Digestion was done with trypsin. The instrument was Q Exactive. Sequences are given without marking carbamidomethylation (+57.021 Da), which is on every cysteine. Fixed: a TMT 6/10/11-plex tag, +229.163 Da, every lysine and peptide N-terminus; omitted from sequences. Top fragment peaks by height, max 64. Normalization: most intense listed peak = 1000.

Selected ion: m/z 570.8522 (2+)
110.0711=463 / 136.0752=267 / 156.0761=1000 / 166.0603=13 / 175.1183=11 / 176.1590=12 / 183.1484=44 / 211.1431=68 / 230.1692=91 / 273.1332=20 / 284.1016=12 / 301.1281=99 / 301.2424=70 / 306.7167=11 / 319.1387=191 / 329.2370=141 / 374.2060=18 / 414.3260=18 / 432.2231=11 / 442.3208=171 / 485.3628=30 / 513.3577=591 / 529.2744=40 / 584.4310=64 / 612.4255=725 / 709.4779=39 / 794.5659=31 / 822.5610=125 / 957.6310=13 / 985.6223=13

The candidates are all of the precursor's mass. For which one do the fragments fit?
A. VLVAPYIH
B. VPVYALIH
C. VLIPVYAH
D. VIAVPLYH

Option D.

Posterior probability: 0.99
Fragment assignments:
| m/z | ion |
|---|---|
| 110.0711 | Imm-H |
| 136.0752 | Imm-Y |
| 156.0761 | y(1) |
| 183.1484 | internal-PL-CO |
| 211.1431 | internal-PL |
| 230.1692 | cleaved tag |
| 301.1281 | y(2)-H2O |
| 301.2424 | a(1) |
| 319.1387 | y(2) |
| 329.2370 | b(1) |
| 374.2060 | internal-PLY |
| 414.3260 | a(2) |
| 432.2231 | y(3) |
| 442.3208 | b(2) |
| 485.3628 | a(3) |
| 513.3577 | b(3) |
| 529.2744 | y(4) |
| 584.4310 | a(4) |
| 612.4255 | b(4) |
| 709.4779 | b(5) |
| 794.5659 | a(6) |
| 822.5610 | b(6) |
| 957.6310 | a(7) |
| 985.6223 | b(7) |